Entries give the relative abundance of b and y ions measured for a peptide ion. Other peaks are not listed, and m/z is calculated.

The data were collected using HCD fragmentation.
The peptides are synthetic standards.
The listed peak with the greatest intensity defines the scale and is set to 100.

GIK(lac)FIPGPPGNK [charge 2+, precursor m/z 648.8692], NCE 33
147.113 10 y(1)
171.113 5 b(2)
261.156 10 y(2)
285.156 1 y(6)^2
318.177 2 y(3)
371.229 43 b(3)
415.230 5 y(4)
512.283 28 y(5)
518.297 10 b(4)
569.304 11 y(6)
666.357 100 y(7)
779.441 14 y(8)
926.509 13 y(9)
1036.583 7 b(10)
1126.625 4 y(10)

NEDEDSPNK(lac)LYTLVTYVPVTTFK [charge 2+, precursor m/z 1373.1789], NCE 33
147.113 11 y(1)
244.093 11 b(2)
294.181 8 y(2)
359.120 4 b(3)
395.229 19 y(3)
488.162 3 b(4)
496.277 22 y(4)
690.221 6 b(6)
692.398 100 y(6)
791.466 15 y(7)
954.529 7 y(8)
1055.577 22 y(9)
1101.433 4 b(9)
1154.646 11 y(10)
1267.730 5 y(11)
1368.777 14 y(12)
1531.841 10 y(13)
1644.925 5 y(14)

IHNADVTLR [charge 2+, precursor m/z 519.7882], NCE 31
175.119 12 y(1)
251.150 75 b(2)
288.203 3 y(2)
325.666 1 b(6)^2
365.193 9 b(3)
389.251 3 y(3)
394.717 1 y(7)^2
436.230 1 b(4)
463.246 76 y(8)^2
488.319 21 y(4)
551.257 3 b(5)
603.346 6 y(5)
650.326 1 b(6)
674.383 20 y(6)
751.373 1 b(7)
788.426 100 y(7)
864.457 1 b(8)
925.485 2 y(8)

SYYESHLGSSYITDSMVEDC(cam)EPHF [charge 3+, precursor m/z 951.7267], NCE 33
251.103 22 b(2)
303.145 25 y(2)
400.198 100 y(3)
804.298 35 y(6)
933.341 59 y(7)
937.405 17 b(8)
1032.409 56 y(8)
1112.470 27 y(19)^2
1274.532 29 b(11)
1387.616 31 b(12)

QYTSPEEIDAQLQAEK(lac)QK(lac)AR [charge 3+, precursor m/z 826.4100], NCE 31
175.119 100 y(1)
246.156 48 y(2)
292.129 27 b(2)
387.727 9 y(5)^2
393.177 22 b(3)
446.272 32 y(3)
452.248 2 y(6)^2
480.209 6 b(4)
487.767 6 y(7)^2
551.796 3 y(8)^2
574.331 54 y(4)
577.262 2 b(5)
608.338 10 y(9)^2
706.304 13 b(6)
765.400 3 y(12)^2
774.447 50 y(5)
835.347 32 b(7)
886.463 12 y(14)^2
903.489 53 y(6)
948.431 23 b(8)
952.450 5 b(16)^2
974.527 98 y(7)
999.511 1 y(16)^2
1102.585 61 y(8)
1134.495 7 b(10)
1215.669 41 y(9)
1262.554 7 b(11)
1343.728 3 y(10)
1414.765 1 y(11)
1503.696 2 b(13)
1529.792 1 y(12)
1903.892 2 b(16)

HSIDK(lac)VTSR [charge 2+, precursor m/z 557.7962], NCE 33
175.119 16 y(1)
225.098 42 b(2)
338.182 6 b(3)
363.199 8 y(3)
462.267 7 y(4)
653.325 4 b(5)
662.383 27 y(5)
752.394 4 b(6)
777.410 26 y(6)
890.494 53 y(7)
977.526 100 y(8)

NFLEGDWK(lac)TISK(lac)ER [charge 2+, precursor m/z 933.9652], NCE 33
175.119 100 y(1)
262.119 31 b(2)
304.162 9 y(2)
375.203 38 b(3)
591.310 19 y(4)
682.346 8 y(10)^2
805.441 23 y(6)
1005.557 18 y(7)
1191.637 27 y(8)
1306.664 28 y(9)
1363.685 42 y(10)
1492.728 31 y(11)
1605.812 10 y(12)

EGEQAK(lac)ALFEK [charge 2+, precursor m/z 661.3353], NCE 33
147.113 57 y(1)
187.071 23 b(2)
276.155 35 y(2)
316.114 8 b(3)
423.224 85 y(3)
439.753 4 y(7)^2
444.173 8 b(4)
536.308 57 y(4)
607.345 100 y(5)
807.461 77 y(6)
878.498 78 y(7)
1006.557 18 y(8)

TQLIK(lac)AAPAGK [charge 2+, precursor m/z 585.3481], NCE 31
147.113 26 y(1)
204.134 20 y(2)
230.114 100 b(2)
275.171 6 y(3)
328.703 1 b(5)^2
343.198 44 b(3)
357.711 4 y(7)^2
372.224 64 y(4)
414.253 4 y(8)^2
443.261 19 y(5)
456.282 7 b(4)
470.795 5 y(9)^2
514.298 28 y(6)
656.398 1 b(5)
714.414 39 y(7)
727.435 8 b(6)
798.472 1 b(7)
827.499 29 y(8)
895.525 1 b(8)
940.583 34 y(9)

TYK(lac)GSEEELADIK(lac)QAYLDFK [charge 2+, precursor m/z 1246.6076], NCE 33
147.113 100 y(1)
294.181 90 y(2)
409.208 83 y(3)
522.292 62 y(4)
685.356 99 y(5)
756.393 38 y(6)
884.451 49 y(7)
1312.678 51 y(10)
1383.715 63 y(11)

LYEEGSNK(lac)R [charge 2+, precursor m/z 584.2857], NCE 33
175.119 6 y(1)
277.155 23 b(2)
288.659 1 y(4)^2
317.169 2 y(5)^2
375.235 4 y(2)
381.691 1 y(6)^2
406.197 5 b(3)
446.212 1 y(7)^2
489.278 6 y(3)
527.744 2 y(8)^2
535.240 1 b(4)
576.310 8 y(4)
633.331 48 y(5)
762.374 53 y(6)
891.417 100 y(7)
1054.480 22 y(8)